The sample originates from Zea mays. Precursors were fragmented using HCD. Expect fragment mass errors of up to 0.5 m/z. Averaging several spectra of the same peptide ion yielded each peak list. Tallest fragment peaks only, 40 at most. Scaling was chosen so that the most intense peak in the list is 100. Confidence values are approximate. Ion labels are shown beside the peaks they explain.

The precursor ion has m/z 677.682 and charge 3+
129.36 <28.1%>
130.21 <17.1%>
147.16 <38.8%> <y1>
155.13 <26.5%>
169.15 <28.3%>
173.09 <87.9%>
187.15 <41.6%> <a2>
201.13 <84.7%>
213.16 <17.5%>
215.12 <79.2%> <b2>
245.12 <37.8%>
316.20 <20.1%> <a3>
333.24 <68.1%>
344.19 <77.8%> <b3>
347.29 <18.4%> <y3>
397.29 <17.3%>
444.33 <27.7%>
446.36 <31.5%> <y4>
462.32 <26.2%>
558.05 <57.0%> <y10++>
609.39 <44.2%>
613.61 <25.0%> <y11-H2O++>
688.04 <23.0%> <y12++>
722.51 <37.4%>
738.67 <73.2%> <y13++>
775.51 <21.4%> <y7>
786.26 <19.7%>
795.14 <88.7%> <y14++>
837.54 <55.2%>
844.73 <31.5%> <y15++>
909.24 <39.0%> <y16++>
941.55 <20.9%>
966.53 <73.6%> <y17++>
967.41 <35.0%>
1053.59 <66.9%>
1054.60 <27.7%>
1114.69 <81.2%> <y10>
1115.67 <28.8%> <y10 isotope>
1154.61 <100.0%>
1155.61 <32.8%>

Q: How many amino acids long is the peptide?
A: 18 residues in total.

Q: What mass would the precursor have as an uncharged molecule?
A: 2030.024 Da, where the mass equals 3 times (m/z − 1.00728).

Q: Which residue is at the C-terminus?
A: The residue is lysine (K).

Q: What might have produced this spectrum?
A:
1. VDEVLTMEPNKVDDVSLK (confidence 99%)